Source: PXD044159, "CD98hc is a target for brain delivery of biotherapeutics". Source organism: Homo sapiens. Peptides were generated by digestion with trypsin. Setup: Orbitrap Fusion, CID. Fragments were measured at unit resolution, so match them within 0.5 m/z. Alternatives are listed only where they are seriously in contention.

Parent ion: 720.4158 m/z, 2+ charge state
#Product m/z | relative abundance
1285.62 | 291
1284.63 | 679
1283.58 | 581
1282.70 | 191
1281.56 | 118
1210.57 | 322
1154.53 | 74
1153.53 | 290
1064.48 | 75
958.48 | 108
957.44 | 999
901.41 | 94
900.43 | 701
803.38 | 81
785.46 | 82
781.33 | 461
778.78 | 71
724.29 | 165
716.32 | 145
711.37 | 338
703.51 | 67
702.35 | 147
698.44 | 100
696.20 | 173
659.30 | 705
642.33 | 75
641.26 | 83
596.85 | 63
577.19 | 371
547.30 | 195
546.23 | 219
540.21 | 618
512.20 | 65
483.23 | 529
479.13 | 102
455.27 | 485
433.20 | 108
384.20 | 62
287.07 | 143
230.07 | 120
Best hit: (+229.16)-GPVGPSGP(+15.99)P(+15.99)GK(+229.16), probability 90%
PTMs: a TMT 6/10/11-plex tag on the N-terminus, oxidation on P8, oxidation on P9 and a TMT 6/10/11-plex tag on K11 | Calculated mass: 1438.8186 Da | Cleavages seen: 10 of 10 | Species: Homo sapiens
Peaks accounted for: b1 287.07; b2 384.20; y2 433.20; a3 455.27; y8^2+ 479.13; b3 483.23; a4 512.20; b4 540.21; y3 546.23; y10^2+ 577.19; y4-18 641.26; y4 659.30; parent-18^2+ 711.37; y5 716.32; b6 724.29; b7 781.33; y6 803.38; y7 900.43; y7 isotope 901.41; y8 957.44; y8 isotope 958.48; b10 1064.48; y10 1153.53; y10 isotope 1154.53